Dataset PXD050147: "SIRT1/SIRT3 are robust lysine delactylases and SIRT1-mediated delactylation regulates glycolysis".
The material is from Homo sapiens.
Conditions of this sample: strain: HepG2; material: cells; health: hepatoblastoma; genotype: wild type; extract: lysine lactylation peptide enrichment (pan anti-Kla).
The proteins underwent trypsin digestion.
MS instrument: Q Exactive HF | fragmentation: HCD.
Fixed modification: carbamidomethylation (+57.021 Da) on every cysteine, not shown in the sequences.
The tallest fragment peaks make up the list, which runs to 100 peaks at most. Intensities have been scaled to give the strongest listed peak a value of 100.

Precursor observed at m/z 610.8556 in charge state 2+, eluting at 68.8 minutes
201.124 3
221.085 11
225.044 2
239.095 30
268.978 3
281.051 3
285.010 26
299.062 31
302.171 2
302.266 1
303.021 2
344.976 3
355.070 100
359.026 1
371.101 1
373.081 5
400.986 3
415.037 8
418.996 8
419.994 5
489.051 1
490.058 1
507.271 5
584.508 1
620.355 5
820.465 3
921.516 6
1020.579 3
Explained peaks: 921.516 y(7) | 620.355 y(5) | 507.271 y(4) | 820.465 y(6) | 201.124 b(2) | 1020.579 y(8) | 302.171 y(5)-NH3++
Likeliest peptide: VTVTK[Lactyl]LGQFR
Estimated confidence: 40%
Next best: n/a
Observed mass: 1219.697 Da